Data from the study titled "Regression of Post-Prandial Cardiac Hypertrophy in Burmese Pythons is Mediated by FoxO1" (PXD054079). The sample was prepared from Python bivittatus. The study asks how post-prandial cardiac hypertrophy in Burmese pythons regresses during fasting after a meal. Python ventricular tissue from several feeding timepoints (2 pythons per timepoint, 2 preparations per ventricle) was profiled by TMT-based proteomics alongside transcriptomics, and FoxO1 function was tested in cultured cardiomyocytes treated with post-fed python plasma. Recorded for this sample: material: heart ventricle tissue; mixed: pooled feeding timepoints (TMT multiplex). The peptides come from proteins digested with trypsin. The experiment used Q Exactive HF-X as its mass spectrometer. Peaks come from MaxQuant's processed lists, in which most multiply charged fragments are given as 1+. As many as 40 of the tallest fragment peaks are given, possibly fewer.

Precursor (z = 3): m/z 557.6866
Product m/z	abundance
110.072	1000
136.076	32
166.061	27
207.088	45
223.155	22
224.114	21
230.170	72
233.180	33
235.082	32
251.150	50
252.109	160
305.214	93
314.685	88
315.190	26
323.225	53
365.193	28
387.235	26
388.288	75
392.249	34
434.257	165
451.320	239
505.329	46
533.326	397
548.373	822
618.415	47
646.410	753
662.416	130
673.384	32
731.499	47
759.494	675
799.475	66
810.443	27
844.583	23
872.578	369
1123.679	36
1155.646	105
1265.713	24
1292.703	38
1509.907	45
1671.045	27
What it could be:
  [TMTpro]-EVIILHNPK[TMTpro] (prob. 99%)
Calculated mass: 1670.0376 Da
Error: +0.2 ppm
Backbone bonds with an ion: 8 of 8
Protein: Phospholipase DDHD2 (DDHD2, A0A9F2WEC1)
Species: Python bivittatus
Order not fixed by the main ion series: none
Matched peaks:
- imm. H, 110.072
- int LH-CO, 223.155
- int HN-CO, 224.114
- int LH, 251.150
- int HN, 252.109
- cleaved tag, 305.214
- int LHN, 365.193
- b1, 434.257
- y1, 451.320
- b2, 533.326
- y2, 548.373
- a3, 618.415
- b3, 646.410
- y3, 662.416
- a4, 731.499
- b4, 759.494
- y4, 799.475
- a5, 844.583
- b5, 872.578
- b7, 1123.679
- p, 1671.045